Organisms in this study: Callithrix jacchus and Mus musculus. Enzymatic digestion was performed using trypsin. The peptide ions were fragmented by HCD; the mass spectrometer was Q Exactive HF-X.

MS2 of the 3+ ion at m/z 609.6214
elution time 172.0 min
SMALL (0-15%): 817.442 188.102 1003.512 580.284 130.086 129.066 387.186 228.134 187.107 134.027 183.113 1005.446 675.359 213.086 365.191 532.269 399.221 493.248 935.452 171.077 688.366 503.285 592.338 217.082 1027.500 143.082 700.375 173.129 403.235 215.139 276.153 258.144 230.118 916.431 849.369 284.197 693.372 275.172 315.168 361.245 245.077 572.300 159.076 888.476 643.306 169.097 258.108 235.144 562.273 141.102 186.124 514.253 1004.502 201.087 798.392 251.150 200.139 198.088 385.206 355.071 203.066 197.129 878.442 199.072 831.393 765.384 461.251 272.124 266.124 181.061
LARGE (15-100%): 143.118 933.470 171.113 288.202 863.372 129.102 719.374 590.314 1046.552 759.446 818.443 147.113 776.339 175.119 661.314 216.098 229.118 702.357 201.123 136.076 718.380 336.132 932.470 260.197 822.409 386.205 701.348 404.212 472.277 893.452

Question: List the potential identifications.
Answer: {"NLHQSIEAASDEEDLR": 0.99}

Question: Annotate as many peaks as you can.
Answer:
175.119  y1
200.139  a2
228.134  b2
272.124  internal EAA
288.202  y2
365.191  b3
385.206  internal IEAA
386.205  y3-NH3
403.235  y3
493.248  b4
514.253  y4-H2O
532.269  y4
562.273  b5-H2O
580.284  b5
643.306  y5-H2O
661.314  y5
675.359  b6-H2O
693.372  b6
776.339  y6
822.409  b7
863.372  y7
893.452  b8
1005.446  y9
Probably co-isolated: GILDVQSVQEK/2 at m/z 608.33, with y1 147.113, b2 171.113, y2 276.153, b3 284.197, b4 399.221, y3 404.212, y4 503.285, y5 590.314, y7 817.442, y8 932.470